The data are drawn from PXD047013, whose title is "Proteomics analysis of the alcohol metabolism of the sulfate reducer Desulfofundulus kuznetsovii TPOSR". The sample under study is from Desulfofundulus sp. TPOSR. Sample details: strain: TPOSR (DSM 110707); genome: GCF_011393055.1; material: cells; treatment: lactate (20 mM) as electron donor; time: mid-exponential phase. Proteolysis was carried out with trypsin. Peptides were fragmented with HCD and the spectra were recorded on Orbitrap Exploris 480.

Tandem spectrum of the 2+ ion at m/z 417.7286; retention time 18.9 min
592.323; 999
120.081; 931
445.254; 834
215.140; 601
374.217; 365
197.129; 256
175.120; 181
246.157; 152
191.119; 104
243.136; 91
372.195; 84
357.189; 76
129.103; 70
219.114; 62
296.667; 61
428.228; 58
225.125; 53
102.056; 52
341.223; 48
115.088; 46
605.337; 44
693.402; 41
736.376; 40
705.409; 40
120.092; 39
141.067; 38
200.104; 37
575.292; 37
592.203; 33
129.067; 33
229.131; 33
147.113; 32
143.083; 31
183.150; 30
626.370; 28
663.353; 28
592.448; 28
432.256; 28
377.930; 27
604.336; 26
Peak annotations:
ion	m/z
y5	592.323
F immonium	120.081
y4	445.254
a2	215.140
y3	374.217
y1	175.120
y2	246.157
int(FA-CO)	191.119
b2	243.136
b3-H2O	372.195
y3-NH3	357.189
int(FA)	219.114
y5^2	296.667
y4-NH3	428.228
b2-H2O	225.125
a1	102.056
y6	705.409
int(AQ)	200.104
y5-NH3	575.292
y2-NH3	229.131
Assignment: ELFAQAR
Probability correct: 0.99
Modifications: none
Chemical formula: C37H59N11O11
Monoisotopic mass: 833.4396 Da
Intensity explained: 84%
Bond coverage: 6 of 6
Source protein: Glutamate-1-semialdehyde 2,1-aminomutase (hemL, A0A1M6L7K0)
Protein positions: 8-14
Order taken from the database: none